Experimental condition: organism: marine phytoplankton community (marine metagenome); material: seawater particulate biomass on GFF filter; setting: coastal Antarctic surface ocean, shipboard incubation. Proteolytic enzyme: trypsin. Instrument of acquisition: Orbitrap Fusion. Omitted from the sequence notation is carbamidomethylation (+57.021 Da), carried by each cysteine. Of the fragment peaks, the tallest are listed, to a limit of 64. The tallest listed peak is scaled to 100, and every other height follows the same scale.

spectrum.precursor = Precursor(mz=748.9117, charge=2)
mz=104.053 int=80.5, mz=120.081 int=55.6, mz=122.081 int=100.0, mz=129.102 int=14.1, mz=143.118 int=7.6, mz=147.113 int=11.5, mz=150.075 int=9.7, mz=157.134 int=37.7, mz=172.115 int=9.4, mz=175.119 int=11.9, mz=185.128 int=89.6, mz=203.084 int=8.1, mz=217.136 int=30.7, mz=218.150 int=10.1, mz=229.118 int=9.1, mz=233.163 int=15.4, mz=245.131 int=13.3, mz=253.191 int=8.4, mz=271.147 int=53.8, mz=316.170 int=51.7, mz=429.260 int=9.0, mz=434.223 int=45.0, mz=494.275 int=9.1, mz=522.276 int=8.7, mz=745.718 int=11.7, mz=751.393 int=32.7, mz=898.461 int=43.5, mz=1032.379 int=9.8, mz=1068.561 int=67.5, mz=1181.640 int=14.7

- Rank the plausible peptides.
  LAMIGIFGFLAESK, confident

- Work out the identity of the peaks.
  104.053: immonium M, 120.081: immonium F, 129.102: y1-18, 147.113: y1, 157.134: a2, 185.128: b2, 203.084: internal AM, 217.136: internal MI-28, 245.131: internal MI, 316.170: b3, 429.260: b4, 434.223: y4, 751.393: y7, 898.461: y8, 1068.561: y10, 1181.640: y11